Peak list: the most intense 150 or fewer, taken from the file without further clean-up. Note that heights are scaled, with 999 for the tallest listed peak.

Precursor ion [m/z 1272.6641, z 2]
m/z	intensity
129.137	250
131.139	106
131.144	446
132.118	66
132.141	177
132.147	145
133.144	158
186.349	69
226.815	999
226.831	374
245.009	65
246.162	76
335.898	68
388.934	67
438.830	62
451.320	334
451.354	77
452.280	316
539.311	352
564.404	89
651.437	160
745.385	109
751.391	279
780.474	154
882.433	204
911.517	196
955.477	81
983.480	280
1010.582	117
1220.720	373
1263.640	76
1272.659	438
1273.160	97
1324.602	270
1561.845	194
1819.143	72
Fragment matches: 451.32 -> y1 +K[TMTpro]; 564.40 -> y2 +I; 651.44 -> y3 +S; 780.47 -> y4 +E; 911.52 -> y5 +M; 1010.58 -> y6 +V; 1220.72 -> y8 +PI; 1561.85 -> y11 +PED; 452.28 -> b1 +[TMTpro]-F; 539.31 -> b2 +S; 751.39 -> b4 +PD; 882.43 -> b5 +M; 983.48 -> b6 +T; 1324.60 -> b9 +PED; 1263.64 -> precursor-H2O(2+); 1272.66 -> precursor(2+); 129.14 -> tag reporter; 131.14 -> tag reporter; 131.14 -> tag reporter; 132.14 -> tag reporter; 132.15 -> tag reporter; 133.14 -> tag reporter; 1273.16 -> precursor(2+) isotope
Plausible peptides:
1. [TMTpro]-FSPDMTPEDPIVMESIK[TMTpro] 99%
Modified residues: a TMTpro tag on the N-terminus and a TMTpro tag on K17
Calculated monoisotopic mass: 2543.3148 Da
Error: -0.5 ppm
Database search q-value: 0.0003
Measured neutral mass: 2543.314 Da
Order not shown by the fragments: P3-D4, P7-D9, P10-I11

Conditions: Proteins were cut into peptides with trypsin. The mass spectrometer used for acquisition was Orbitrap Fusion Lumos.